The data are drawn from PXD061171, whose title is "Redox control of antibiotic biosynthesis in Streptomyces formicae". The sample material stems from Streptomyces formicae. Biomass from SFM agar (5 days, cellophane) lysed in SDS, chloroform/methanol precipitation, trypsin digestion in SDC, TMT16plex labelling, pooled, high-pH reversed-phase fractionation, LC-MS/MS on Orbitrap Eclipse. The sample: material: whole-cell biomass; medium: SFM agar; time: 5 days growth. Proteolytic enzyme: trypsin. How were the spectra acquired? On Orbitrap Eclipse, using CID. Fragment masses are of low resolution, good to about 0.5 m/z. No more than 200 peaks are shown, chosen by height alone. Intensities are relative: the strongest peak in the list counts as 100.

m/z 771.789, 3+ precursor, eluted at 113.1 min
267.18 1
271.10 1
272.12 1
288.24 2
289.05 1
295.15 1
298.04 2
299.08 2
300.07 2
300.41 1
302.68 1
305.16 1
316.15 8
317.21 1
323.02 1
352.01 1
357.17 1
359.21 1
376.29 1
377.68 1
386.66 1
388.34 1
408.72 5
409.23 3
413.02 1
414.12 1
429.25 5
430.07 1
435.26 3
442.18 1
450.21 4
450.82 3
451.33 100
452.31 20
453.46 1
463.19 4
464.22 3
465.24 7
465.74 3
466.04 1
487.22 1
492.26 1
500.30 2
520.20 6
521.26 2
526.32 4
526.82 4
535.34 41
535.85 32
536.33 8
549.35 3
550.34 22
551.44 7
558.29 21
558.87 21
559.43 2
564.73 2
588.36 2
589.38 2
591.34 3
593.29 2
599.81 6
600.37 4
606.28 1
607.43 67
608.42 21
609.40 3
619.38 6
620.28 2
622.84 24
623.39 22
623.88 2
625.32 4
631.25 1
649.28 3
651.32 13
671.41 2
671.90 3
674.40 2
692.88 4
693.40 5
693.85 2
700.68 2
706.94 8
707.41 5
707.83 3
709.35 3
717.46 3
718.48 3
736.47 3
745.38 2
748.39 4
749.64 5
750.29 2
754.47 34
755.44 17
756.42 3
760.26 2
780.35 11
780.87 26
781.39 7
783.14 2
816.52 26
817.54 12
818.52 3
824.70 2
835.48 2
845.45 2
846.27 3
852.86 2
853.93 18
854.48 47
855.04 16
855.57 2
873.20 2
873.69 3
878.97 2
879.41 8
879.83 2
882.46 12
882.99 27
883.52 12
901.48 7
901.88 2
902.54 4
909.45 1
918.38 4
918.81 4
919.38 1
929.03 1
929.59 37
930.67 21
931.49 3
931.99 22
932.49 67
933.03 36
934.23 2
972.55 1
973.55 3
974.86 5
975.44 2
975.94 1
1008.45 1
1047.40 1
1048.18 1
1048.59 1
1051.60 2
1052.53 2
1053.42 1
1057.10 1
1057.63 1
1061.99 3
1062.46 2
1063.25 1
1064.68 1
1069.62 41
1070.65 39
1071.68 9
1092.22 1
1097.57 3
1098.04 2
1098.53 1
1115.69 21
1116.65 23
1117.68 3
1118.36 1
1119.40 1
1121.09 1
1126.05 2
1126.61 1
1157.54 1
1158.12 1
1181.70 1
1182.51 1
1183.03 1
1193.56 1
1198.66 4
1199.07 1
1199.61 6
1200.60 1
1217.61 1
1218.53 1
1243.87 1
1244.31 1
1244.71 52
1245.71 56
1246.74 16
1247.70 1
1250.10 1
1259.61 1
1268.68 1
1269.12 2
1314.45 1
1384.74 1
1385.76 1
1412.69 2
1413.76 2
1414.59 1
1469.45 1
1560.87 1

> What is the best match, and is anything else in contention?
1) [TMTpro]-LADLVLWEPAFFGVK[TMTpro] | 0.99

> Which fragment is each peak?
451.33 (y_1); 550.34 (y_2); 607.43 (y_3); 754.47 (y_4); 901.48 (y_5); 1069.62 (y_7); 535.34 (y_7^2); 1198.66 (y_8); 599.81 (y_8^2); 692.88 (y_9^2); 717.46 (b_4); 816.52 (b_5); 929.59 (b_6); 1115.69 (b_7); 558.29 (b_7^2); 1244.71 (b_8); 622.84 (b_8^2); 706.94 (b_10^2); 780.87 (b_11^2); 853.93 (b_12^2); 882.46 (b_13^2); 932.49 (b_14^2); 736.47 (y_4-18); 883.52 (y_5-18); 452.31 (y_1 13C); 551.44 (y_2 13C); 608.42 (y_3 13C); 755.44 (y_4 13C); 817.54 (b_5 13C); 930.67 (b_6 13C)

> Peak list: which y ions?
y1, y2, y3, y4, y5, y7, y8 and y9.

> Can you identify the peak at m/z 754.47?
Ion: y_4. m/z: 754.47. Corresponds to the last 4 residues (FGVK), charge 1+.

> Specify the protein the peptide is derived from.
Urease subunit alpha (ureC, A0ABY3WQR6), residues 435 to 449.

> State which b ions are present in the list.
b4, b5, b6, b7, b8, b10, b11, b12, b13 and b14.